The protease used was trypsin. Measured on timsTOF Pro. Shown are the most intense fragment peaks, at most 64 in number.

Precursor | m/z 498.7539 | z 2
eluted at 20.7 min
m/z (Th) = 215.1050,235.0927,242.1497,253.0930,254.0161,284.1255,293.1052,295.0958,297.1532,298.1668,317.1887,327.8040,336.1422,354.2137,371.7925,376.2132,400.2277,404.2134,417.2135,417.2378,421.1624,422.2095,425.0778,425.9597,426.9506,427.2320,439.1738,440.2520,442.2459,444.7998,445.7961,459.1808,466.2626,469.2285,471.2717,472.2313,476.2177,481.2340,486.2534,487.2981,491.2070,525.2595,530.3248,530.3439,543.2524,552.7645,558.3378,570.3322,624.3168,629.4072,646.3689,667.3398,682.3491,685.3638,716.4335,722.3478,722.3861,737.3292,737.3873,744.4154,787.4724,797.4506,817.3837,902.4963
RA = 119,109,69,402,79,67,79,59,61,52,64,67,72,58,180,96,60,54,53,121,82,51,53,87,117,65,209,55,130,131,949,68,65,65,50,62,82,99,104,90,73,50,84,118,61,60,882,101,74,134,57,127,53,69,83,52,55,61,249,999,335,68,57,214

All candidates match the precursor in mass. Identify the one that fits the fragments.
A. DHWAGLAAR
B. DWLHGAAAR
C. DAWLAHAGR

A; DHWAGLAAR. Ion matches (b and y): 6 for A, 1 for B and 0 for C.

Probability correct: 99%
Assignments: y7 744.4154, y6 558.3378, b2 253.0930, b3 439.1738, y5 487.2981, b3-H2O 421.1624, int(AGL) 242.1497, y3 317.1887